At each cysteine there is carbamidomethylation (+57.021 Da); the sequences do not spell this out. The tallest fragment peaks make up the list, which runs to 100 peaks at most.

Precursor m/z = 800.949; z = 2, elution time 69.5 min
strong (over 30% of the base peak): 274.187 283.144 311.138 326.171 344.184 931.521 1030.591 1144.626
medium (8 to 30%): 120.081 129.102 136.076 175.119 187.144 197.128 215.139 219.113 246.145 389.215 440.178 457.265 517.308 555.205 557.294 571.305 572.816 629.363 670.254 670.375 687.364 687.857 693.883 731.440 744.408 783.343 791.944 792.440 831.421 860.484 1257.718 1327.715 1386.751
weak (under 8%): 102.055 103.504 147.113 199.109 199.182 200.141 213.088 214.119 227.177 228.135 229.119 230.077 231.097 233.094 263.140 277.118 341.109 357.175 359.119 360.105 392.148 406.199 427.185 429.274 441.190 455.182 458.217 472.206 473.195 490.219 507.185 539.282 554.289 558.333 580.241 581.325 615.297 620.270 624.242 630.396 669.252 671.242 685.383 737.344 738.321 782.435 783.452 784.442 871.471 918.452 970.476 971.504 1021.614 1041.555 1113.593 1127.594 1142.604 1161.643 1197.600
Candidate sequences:
  ITEINVAETLKDVR, secure, 99%
Modifications: none; Chemical formula: C69H121N19O24; Calculated monoisotopic mass: 1599.8832 Da; Share of listed intensity explained: 63%; Backbone bonds with an ion: 13 of 13; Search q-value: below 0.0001; Stretches of unproven order: none
Ion assignments:
931.521: y(8)
274.187: y(2)
1144.626: y(10)
326.171: b(3)-H2O
1030.591: y(9)
344.184: b(3)
1327.715: b(12)
860.484: y(7)
197.128: b(2)-H2O
629.363: y(11) 2+
744.408: y(13) 2+
215.139: b(2)
1257.718: y(11)
693.883: y(12) 2+
731.440: y(6)
792.440: parent-NH3 2+
1386.751: y(12)
175.119: y(1)
187.144: a(2)
572.816: y(10) 2+
791.944: parent-H2O 2+
670.375: b(6)
389.215: y(3)
457.265: b(4)
517.308: y(4)
571.305: b(5)
1127.594: y(10)-NH3
429.274: a(4)
228.135: int(IN)
630.396: y(5)
357.175: int(EIN)
213.088: int(TE-H2O)
102.055: imm E
231.097: int(TE)
214.119: int(NV)
200.141: int(IN-CO)
554.289: b(5)-NH3
971.504: b(9)

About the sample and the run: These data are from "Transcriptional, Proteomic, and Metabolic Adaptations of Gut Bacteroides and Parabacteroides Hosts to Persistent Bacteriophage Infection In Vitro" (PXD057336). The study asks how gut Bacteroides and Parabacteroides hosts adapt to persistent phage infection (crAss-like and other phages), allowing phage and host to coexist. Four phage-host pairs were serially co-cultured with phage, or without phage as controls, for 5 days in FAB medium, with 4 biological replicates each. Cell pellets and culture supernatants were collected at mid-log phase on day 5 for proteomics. Peptides were produced with trypsin as the protease. Setup: Orbitrap Exploris 480, HCD.